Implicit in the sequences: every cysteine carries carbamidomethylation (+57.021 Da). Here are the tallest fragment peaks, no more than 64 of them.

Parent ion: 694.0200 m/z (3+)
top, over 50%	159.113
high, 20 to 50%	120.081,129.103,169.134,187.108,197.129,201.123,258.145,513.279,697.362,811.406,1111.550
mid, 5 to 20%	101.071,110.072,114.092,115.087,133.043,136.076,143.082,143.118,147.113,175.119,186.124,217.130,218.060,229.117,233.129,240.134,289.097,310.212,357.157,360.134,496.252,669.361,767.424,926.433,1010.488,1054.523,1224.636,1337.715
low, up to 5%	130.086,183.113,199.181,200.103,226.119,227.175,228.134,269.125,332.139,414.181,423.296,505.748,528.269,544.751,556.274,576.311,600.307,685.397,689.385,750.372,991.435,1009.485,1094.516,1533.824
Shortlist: {"SVAAGCPVLLGKDNPSPGPSR at M+1": "90%"}
Chemical formula: C88H147N27O29S | Theoretical neutral mass: 2078.0579 Da | Explained intensity: 69% | Cleavages seen: 13 of 20 | Protein match: Cell death regulator Aven (AVEN, Q9NQS1) | Precursor neutral mass: 2079.038 Da (M+1 peak) | Order not fixed by the main ion series: S1-V2, A4-C6, P7-V8, P17-S20
Fragment annotation: 115.087 (internal AA-CO) | 133.043 (imm(C(cam))) | 143.082 (internal AA) | 159.113 (a2) | 169.134 (internal PV-CO) | 175.119 (y1) | 186.124 (internal GK) | 187.108 (b2) | 197.129 (internal PV) | 199.181 (internal LL-CO) | 200.103 (y4-NH3^2) | 218.060 (internal GC) | 227.175 (internal LL) | 240.134 (b3-H2O) | 258.145 (b3) | 289.097 (internal AGC) | 310.212 (internal PVL) | 357.157 (internal CPV) | 360.134 (internal AAGC) | 414.181 (internal GCPV) | 423.296 (internal PVLL) | 496.252 (y5-NH3) | 513.279 (y5) | 556.274 (y11^2) | 600.307 (y6) | 669.361 (y13^2) | 697.362 (y7) | 767.424 (y15^2) | 811.406 (y8) | 926.433 (y9) | 1054.523 (y10) | 1094.516 (y11-NH3) | 1111.550 (y11) | 1224.636 (y12) | 1337.715 (y13) | 1533.824 (y15)

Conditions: Biological source: Homo sapiens. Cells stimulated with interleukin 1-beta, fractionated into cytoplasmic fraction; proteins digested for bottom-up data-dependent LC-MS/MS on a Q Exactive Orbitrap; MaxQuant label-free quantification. Conditions of this sample: strain: HUVEC (primary human umbilical vein endothelial cells); material: endothelial cells; treatment: interleukin 1-beta; extract: cytoplasmic fraction; method: Q Exactive, data-dependent acquisition, label-free. The digesting enzyme was trypsin. These are HCD spectra.